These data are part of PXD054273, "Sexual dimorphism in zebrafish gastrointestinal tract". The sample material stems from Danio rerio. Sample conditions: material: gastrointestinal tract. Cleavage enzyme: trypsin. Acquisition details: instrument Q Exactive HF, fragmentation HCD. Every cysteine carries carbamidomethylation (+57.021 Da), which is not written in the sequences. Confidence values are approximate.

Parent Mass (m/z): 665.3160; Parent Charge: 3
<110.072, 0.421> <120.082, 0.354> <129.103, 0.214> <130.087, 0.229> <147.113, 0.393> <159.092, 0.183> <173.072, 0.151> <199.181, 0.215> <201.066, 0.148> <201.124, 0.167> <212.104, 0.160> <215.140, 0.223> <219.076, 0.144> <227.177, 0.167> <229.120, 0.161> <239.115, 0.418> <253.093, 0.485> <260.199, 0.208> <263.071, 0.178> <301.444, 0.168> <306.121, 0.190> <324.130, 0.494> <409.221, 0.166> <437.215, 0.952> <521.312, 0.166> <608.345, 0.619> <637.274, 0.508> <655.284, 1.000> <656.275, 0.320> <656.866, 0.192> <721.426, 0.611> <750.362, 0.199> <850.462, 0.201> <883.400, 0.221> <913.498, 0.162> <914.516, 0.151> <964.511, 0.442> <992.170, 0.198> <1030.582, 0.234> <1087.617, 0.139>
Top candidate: HDALW(diox)IDM(ox)NEISNFIK (90%)
Formula: C88H132N22O29S | Monoisotopic mass: 1992.9251 Da | Precursor error: +0.5 ppm | Intensity explained: 73% | Backbone bonds with an ion: 12 of 15 | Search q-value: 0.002 | Taxon: Danio rerio | Measured neutral mass: 1992.926 Da | Order not shown by the fragments: H1-D2, I6-D7, N13-F14
Peak identities: imm H at 110.072, imm F at 120.082, y(1)-H2O at 129.103, y(1)-NH3 at 130.087, y(1) at 147.113, imm W at 159.092, internal IS at 201.124, internal ID at 229.120, b(2) at 253.093, y(2) at 260.199, internal DM(ox) at 263.071, b(3)-H2O at 306.121, b(3) at 324.130, a(4) at 409.221, b(4) at 437.215, y(4) at 521.312, y(5) at 608.345, b(10) 2+ at 637.274, b(5) at 655.284, y(6) at 721.426, b(6)-H2O at 750.362, y(7) at 850.462, b(7) at 883.400, y(8) at 964.511